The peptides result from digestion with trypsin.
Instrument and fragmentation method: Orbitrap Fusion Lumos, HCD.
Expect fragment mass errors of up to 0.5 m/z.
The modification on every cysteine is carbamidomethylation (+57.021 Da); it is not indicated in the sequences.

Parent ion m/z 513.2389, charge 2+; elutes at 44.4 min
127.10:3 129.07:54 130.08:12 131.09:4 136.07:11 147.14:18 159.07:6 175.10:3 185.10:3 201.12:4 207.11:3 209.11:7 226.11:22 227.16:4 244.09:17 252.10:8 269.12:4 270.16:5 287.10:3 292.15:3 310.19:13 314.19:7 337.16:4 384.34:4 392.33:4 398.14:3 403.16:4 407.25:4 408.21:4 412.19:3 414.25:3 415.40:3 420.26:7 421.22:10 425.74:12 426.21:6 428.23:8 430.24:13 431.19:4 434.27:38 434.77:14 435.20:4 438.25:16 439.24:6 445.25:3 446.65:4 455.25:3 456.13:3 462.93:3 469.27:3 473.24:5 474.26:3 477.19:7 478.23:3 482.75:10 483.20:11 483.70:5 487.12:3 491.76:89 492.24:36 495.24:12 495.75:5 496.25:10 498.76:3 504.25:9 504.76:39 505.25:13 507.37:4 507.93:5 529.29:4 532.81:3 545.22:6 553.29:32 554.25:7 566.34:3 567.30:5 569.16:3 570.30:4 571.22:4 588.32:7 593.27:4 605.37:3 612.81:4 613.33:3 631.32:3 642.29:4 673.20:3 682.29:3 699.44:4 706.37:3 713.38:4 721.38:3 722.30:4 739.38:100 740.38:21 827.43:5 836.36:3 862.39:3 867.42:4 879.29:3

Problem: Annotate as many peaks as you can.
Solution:
147.14: y1 +K
310.19: y2 +Y
438.25: y3 +Q
553.29: y4 +D
739.38: y5 +W
867.42: y6 +K
434.27: y6++
287.10: b2 +[Carbamyl]-DK
473.24: b3 +W
588.32: b4 +D
879.29: b6 +QY
129.07: y1-H2O
292.15: y2-H2O
420.26: y3-H2O
421.22: y3-NH3
721.38: y5-H2O
722.30: y5-NH3
269.12: b2-H2O
270.16: b2-NH3
455.25: b3-H2O
570.30: b4-H2O
571.22: b4-NH3
862.39: b6-NH3
445.25: a3
504.25: precursor-H2O++
136.07: imm Y
439.24: y3 13C
554.25: y4 13C
740.38: y5 13C

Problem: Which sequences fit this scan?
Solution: [Carbamyl]-DKWDQYK
Estimated confidence: 0.85
Runners-up: none